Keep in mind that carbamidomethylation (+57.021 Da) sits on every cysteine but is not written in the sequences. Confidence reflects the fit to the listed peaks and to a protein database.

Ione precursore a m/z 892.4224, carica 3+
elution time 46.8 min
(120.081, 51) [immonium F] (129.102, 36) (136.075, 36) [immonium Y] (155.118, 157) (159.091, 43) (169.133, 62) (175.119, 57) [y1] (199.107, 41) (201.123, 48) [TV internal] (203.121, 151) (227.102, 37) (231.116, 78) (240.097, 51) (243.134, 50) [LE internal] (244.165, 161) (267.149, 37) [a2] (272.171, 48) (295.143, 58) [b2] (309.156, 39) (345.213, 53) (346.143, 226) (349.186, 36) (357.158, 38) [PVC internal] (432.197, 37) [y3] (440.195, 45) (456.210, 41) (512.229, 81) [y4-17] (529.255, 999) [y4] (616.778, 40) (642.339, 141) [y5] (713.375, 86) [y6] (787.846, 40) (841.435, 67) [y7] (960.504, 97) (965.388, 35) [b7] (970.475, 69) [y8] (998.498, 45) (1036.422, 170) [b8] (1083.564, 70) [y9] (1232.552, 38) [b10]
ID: FFLCSM[Oxidation]YAPVCTVLEQALPPCR
Reliability: 0.50
Also possible: FFLCSM[Oxidation]YAPVCTVLEQAIPPCR (0.50)
I/L variants: identical fragment masses.

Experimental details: The sample derives from Homo sapiens. Conditions of this sample: material: urine; clinical group: healthy; extract: protein fraction (ultrafiltration retentate, digested); fraction: fraction 3-5; method: LC-MS/MS, Q Exactive. Ion dissociation was performed by HCD.